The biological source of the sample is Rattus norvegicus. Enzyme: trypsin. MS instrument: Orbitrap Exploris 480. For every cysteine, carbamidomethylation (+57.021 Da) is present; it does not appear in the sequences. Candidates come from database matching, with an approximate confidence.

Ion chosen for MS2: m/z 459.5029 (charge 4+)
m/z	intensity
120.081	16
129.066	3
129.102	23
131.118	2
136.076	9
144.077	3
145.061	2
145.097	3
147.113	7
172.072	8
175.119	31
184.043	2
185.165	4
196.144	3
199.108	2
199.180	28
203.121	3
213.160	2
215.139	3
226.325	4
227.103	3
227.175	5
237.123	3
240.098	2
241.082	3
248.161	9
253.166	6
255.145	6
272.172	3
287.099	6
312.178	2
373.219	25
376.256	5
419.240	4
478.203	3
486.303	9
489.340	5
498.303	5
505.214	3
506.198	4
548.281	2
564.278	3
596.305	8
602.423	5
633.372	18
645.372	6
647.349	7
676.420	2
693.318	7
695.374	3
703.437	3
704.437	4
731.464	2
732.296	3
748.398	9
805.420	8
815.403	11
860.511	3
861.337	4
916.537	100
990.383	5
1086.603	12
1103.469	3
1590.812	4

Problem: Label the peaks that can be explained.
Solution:
129.102  y1-H2O
147.113  y1
199.180  a2
227.175  b2
248.161  y2
376.256  y3
489.340  y4
602.423  y5
731.464  y6
860.511  y7
1086.603  y9
1590.812  y13-H2O

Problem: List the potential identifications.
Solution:
1. LIQEQHPEEELIKTK [99%]
Apparently also in the isolation window: LRVEFPR [z=2] - y1 175.119, y2 272.172, y3 419.240, b4 498.303, y4 548.281, b5 645.372, y5 647.349